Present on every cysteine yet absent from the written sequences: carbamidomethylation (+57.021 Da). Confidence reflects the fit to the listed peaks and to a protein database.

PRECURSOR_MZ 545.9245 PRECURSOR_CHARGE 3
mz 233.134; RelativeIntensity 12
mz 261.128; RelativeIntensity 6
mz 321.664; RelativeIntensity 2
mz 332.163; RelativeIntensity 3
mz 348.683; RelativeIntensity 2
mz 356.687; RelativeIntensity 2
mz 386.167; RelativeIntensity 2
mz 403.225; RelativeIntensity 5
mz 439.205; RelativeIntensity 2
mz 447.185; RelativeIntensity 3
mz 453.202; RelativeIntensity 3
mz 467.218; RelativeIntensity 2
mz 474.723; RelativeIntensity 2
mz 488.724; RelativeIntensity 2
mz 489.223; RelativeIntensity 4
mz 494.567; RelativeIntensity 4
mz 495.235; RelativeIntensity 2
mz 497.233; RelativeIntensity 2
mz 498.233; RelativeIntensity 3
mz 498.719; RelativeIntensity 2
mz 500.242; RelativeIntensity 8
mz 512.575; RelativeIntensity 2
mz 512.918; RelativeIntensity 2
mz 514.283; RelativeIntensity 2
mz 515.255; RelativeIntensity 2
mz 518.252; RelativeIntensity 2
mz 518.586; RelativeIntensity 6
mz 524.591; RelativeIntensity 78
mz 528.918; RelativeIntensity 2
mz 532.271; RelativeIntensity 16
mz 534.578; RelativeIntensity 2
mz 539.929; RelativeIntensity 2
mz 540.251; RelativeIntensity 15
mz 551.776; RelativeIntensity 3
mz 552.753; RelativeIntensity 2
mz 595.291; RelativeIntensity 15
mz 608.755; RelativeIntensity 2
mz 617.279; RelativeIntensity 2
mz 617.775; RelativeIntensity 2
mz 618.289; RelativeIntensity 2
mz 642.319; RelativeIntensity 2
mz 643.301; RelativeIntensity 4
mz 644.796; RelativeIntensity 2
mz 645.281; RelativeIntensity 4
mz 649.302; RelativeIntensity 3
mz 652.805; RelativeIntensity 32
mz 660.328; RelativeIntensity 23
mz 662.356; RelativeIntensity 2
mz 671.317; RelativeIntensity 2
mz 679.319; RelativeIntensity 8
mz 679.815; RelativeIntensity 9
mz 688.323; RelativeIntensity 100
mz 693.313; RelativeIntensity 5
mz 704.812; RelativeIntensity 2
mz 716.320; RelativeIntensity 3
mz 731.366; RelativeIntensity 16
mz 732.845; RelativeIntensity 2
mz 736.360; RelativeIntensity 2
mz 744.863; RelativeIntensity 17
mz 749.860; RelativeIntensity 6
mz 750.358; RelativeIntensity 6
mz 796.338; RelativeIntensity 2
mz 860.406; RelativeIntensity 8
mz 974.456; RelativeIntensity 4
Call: M[Oxidation]IADSKNEAQEAGQK
P(correct): 0.99
Next best: none
Modifications: oxidation on M1
Chemical formula: C65H110N20O27S
Matched intensity: 82%
Bonds covered: 12 of 14
Source protein: ATP synthase subunit b (atpF, A0A444W1Z7)
Location: 92-106
Observed mass: 1634.752 Da
Peak labels:
mz 233.134; RelativeIntensity 12; assignment a2
mz 261.128; RelativeIntensity 6; assignment b2
mz 321.664; RelativeIntensity 2; assignment y6-H2O 2+
mz 332.163; RelativeIntensity 3; assignment b3
mz 348.683; RelativeIntensity 2; assignment none
mz 356.687; RelativeIntensity 2; assignment none
mz 386.167; RelativeIntensity 2; assignment internal-QEAG
mz 403.225; RelativeIntensity 5; assignment y4
mz 439.205; RelativeIntensity 2; assignment none
mz 447.185; RelativeIntensity 3; assignment b4
mz 453.202; RelativeIntensity 3; assignment b8 2+
mz 467.218; RelativeIntensity 2; assignment none
mz 474.723; RelativeIntensity 2; assignment none
mz 488.724; RelativeIntensity 2; assignment b9 2+
mz 489.223; RelativeIntensity 4; assignment none
mz 494.567; RelativeIntensity 4; assignment none
mz 495.235; RelativeIntensity 2; assignment none
mz 497.233; RelativeIntensity 2; assignment none
mz 498.233; RelativeIntensity 3; assignment none
mz 498.719; RelativeIntensity 2; assignment none
mz 500.242; RelativeIntensity 8; assignment none
mz 512.575; RelativeIntensity 2; assignment none
mz 512.918; RelativeIntensity 2; assignment none
mz 514.283; RelativeIntensity 2; assignment none
mz 515.255; RelativeIntensity 2; assignment y5-NH3
mz 518.252; RelativeIntensity 2; assignment none
mz 518.586; RelativeIntensity 6; assignment none
mz 524.591; RelativeIntensity 78; assignment parent-CH4SO 3+
mz 528.918; RelativeIntensity 2; assignment none
mz 532.271; RelativeIntensity 16; assignment y5
mz 534.578; RelativeIntensity 2; assignment none
mz 539.929; RelativeIntensity 2; assignment parent-H2O 3+
mz 540.251; RelativeIntensity 15; assignment parent-NH3 3+
mz 551.776; RelativeIntensity 3; assignment y10 2+
mz 552.753; RelativeIntensity 2; assignment b10 2+
mz 595.291; RelativeIntensity 15; assignment y11 2+
mz 608.755; RelativeIntensity 2; assignment b11-NH3 2+
mz 617.279; RelativeIntensity 2; assignment b11 2+
mz 617.775; RelativeIntensity 2; assignment b11 2+ M+1
mz 618.289; RelativeIntensity 2; assignment none
mz 642.319; RelativeIntensity 2; assignment y6-H2O
mz 643.301; RelativeIntensity 4; assignment y6-NH3
mz 644.796; RelativeIntensity 2; assignment none
mz 645.281; RelativeIntensity 4; assignment b6-NH3
mz 649.302; RelativeIntensity 3; assignment none
mz 652.805; RelativeIntensity 32; assignment b12 2+
mz 660.328; RelativeIntensity 23; assignment y6
mz 662.356; RelativeIntensity 2; assignment none
mz 671.317; RelativeIntensity 2; assignment none
mz 679.319; RelativeIntensity 8; assignment y13-H2O 2+
mz 679.815; RelativeIntensity 9; assignment y13-NH3 2+
mz 688.323; RelativeIntensity 100; assignment y13 2+
mz 693.313; RelativeIntensity 5; assignment none
mz 704.812; RelativeIntensity 2; assignment none
mz 716.320; RelativeIntensity 3; assignment none
mz 731.366; RelativeIntensity 16; assignment y7
mz 732.845; RelativeIntensity 2; assignment none
mz 736.360; RelativeIntensity 2; assignment y14-NH3 2+
mz 744.863; RelativeIntensity 17; assignment y14 2+
mz 749.860; RelativeIntensity 6; assignment none
mz 750.358; RelativeIntensity 6; assignment none
mz 796.338; RelativeIntensity 2; assignment none
mz 860.406; RelativeIntensity 8; assignment y8
mz 974.456; RelativeIntensity 4; assignment y9

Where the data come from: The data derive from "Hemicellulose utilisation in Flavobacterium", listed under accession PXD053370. Taxonomy: Flavobacterium sp. F52. Recorded for this sample: strain: DSM2064 (UW101); material: whole cells; medium: minimal A medium with xyloglucan. enzyme=trypsin. Spectra were acquired on Orbitrap Fusion.